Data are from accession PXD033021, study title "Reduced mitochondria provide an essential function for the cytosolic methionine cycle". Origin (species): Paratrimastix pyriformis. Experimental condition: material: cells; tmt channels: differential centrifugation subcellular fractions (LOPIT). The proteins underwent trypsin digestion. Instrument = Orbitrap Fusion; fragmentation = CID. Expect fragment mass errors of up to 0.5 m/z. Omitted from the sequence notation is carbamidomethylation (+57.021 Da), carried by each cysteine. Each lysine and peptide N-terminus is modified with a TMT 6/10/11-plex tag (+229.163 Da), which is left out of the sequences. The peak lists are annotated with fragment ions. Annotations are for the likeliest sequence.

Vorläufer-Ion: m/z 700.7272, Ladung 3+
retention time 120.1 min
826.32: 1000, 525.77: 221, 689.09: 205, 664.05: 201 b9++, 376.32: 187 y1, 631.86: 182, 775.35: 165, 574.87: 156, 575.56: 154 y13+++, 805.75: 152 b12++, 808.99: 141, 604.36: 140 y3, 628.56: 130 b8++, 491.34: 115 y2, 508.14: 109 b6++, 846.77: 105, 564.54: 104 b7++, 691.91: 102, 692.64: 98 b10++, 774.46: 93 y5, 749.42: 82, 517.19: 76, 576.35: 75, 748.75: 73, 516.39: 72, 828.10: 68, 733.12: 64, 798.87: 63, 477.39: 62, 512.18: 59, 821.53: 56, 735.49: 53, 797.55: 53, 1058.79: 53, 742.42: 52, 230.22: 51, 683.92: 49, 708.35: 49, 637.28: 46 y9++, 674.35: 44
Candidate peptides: {"FAHENWLQAGLLDK": "near certain, 99%"}
Molecular formula: C92[13C]8H152N22[15N]2O25; Calculated monoisotopic mass: 2099.1570 Da; Error: +1.3 ppm; Explained intensity: 31%; Backbone bonds with an ion: 10 of 13; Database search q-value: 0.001; Source protein: Delta-1-pyrroline-5-carboxylate dehydrogenase 12A1 (PAPYR_7217, A0ABQ8UDH5); Stretches of unproven order: A2-N5